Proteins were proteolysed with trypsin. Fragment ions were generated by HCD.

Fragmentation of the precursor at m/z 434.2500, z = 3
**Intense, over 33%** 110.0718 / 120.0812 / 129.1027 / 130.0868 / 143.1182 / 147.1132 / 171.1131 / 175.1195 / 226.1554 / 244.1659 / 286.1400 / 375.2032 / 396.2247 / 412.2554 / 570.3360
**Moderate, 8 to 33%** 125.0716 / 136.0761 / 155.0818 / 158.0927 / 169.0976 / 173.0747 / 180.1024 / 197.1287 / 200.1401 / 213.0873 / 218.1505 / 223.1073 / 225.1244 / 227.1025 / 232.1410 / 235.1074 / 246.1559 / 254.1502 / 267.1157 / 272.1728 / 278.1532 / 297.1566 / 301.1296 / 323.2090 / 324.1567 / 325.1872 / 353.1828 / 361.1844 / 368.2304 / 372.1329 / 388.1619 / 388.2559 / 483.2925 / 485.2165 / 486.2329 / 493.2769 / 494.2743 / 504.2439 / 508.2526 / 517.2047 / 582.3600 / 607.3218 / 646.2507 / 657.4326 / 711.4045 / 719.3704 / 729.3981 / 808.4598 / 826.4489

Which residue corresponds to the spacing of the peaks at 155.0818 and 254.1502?
Gap 99.0684: valine (V), residue mass 99.0684.

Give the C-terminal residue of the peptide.
Residue: lysine (K).

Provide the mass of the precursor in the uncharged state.
1299.728 Da, which is the difference m/z − 1.00728 multiplied by 3.

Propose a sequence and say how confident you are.
PGVAAPPEVAPAPK (confident)

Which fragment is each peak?
396.2247 = b5+, 244.1659 = y2+, 129.1027 = y1-H2O+, 147.1132 = y1+, 412.2554 = y4+, 130.0868 = y1-NH3+, 226.1554 = a3+, 368.2304 = a5+, 808.4598 = y8+, 493.2769 = b6+, 325.1872 = b4+, 483.2925 = y5+, 155.0818 = b2+, 582.3600 = y6+, 324.1567 = internal PPE, 254.1502 = b3+, 711.4045 = y7+, 719.3704 = b8+

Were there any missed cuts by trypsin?
Missed sites: 0.

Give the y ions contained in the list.
y1, y2, y4, y5, y6, y7 and y8.

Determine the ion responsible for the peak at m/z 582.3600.
Identity of m/z 582.3600: y6+ - the last 6 residues (VAPAPK), charge 1+.